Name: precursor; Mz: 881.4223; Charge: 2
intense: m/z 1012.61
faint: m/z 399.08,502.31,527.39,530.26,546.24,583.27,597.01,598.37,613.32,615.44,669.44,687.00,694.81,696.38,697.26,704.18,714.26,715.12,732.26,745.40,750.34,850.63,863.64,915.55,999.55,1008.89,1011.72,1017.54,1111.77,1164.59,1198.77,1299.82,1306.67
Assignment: DDMTTSVPGIFAAGDVR[Label:13C(6)15N(4)] 0.99
Chemical formula: C68[13C]6H118N16[15N]4O27S
Monoisotopic mass: 1760.8279 Da
Mass error: +1.2 ppm
Intensity explained: 72%
Explained peaks:
* 527.39 = y5
* 598.37 = y6
* 745.40 = y7
* 1012.61 = y10
* 1111.77 = y11
* 1198.77 = y12
* 750.34 = b7
* 1017.54 = b10
* 1164.59 = b11
* 1306.67 = b13
* 732.26 = b7-H2O
* 999.55 = b10-H2O

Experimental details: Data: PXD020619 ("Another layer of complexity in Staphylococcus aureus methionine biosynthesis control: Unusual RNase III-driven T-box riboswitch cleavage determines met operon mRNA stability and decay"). Sampled organism(s): Staphylococcus aureus subsp. aureus str. Newman. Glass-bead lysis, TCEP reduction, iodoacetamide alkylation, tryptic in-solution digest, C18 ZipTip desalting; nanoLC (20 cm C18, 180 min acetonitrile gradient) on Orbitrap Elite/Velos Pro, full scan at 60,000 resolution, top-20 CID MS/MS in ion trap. Digestion enzyme: trypsin. The method of fragmentation was CID. Low-resolution MS/MS; allow 0.5 m/z on fragment masses.